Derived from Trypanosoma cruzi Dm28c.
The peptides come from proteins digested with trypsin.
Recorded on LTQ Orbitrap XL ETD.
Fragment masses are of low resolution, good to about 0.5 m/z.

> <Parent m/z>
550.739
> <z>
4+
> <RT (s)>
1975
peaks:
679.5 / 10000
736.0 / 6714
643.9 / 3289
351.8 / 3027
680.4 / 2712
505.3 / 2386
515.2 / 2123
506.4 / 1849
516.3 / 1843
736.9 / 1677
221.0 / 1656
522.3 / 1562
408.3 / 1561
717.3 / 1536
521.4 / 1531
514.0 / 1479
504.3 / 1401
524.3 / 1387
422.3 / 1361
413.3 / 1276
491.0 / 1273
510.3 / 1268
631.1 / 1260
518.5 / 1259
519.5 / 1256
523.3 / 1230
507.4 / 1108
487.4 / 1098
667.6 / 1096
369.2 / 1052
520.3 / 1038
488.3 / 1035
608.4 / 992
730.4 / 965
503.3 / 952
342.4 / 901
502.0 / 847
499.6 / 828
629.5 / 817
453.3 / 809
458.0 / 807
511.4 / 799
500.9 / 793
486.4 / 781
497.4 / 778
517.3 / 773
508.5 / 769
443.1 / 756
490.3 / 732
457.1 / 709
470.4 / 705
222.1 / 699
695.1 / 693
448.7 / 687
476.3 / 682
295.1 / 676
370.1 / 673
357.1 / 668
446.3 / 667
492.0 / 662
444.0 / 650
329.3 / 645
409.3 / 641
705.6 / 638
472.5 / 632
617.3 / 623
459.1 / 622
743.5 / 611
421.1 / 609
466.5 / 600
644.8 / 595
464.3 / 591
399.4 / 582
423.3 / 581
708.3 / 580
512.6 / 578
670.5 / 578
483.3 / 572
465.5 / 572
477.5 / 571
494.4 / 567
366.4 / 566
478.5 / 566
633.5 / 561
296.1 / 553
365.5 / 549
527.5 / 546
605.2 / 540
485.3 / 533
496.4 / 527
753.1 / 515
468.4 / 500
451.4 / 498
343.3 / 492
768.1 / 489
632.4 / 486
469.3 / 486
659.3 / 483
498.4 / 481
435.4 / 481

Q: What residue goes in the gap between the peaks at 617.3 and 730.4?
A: It works out to 113.1, which fits leucine or isoleucine (L/I) (residue mass 113.1).

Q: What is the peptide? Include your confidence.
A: TAHM(ox)C(cam)LLAADC(cam)EDEEYKK [0.85]

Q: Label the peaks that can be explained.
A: b7^2+ = 422.3; b8^2+ = 458.0; y9^2+ = 608.4; b5 = 617.3; b11^2+ or y15^3+ = 631.1; y10^2+ = 643.9; y11^2+ = 679.5; b6 = 730.4; y12^2+ = 736.0

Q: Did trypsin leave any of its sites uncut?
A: 1, on the C-terminal side of K17.

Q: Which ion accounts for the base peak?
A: That's y11^2+ at m/z 679.5, in other words the last 11 residues (AADCEDEEYKK), charge 2+.